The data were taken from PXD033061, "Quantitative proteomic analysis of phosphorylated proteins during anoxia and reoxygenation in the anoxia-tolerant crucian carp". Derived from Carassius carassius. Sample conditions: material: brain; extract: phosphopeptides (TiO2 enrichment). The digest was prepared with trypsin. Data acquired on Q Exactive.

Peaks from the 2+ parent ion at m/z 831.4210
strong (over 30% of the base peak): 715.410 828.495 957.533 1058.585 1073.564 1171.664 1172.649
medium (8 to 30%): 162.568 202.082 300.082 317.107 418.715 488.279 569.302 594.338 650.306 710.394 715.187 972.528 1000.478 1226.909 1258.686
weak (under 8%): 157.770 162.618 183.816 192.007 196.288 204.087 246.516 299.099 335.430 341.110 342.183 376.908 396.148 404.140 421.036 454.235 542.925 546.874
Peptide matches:
  SNDSSLTE[Methyl]VNLNNIK | low
Observed mass: 1660.827 Da
Identified fragments: 488.279 (y4), 715.410 (y6), 957.533 (y8), 1058.585 (y9), 1171.664 (y10), 1258.686 (y11), 202.082 (b2), 317.107 (b3), 404.140 (b4), 299.099 (b3-H2O), 300.082 (b3-NH3)